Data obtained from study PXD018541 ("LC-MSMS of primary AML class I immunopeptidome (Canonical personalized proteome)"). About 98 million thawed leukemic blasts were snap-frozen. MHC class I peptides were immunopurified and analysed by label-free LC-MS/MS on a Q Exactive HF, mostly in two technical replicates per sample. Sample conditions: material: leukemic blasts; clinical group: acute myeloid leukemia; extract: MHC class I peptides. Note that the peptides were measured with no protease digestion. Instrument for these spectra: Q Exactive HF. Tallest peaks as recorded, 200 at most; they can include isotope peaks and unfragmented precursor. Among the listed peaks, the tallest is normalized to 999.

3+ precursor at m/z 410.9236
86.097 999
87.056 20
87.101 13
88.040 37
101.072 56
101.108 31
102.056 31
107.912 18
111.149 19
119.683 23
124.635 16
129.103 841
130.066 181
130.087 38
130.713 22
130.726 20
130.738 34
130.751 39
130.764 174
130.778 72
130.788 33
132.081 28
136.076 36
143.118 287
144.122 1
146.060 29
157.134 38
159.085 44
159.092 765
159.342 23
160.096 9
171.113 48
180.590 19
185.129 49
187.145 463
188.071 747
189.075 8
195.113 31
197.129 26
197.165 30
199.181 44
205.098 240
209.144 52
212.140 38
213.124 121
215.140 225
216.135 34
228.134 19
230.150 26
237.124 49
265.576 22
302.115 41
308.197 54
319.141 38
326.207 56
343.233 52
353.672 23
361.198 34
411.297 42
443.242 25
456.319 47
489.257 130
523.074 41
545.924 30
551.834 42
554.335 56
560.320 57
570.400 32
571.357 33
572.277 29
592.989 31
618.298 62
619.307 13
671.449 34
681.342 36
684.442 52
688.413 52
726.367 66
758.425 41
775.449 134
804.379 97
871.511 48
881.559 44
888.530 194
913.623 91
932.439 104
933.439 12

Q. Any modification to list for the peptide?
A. No modification to report.

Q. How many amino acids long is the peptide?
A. 10 residues in total.

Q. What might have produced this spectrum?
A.
1) KTILSKKINW | 99%

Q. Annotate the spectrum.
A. Imm-L/I (86.097), Imm-N (87.056), Imm-L/I isotope (87.101), a1 (101.108), Imm-W (159.092), Imm-W isotope (160.096), y1 (205.098), b2-H2O (212.140), b2-NH3 (213.124), b2 (230.150), y2-NH3 (302.115), y2 (319.141), b3-NH3 (326.207), b3 (343.233), b4 (456.319), y9²⁺ (551.834), y4 (560.320), b6 (671.449), y5 (688.413), y6-NH3 (758.425), y6 (775.449), y7-NH3 (871.511), y7 (888.530)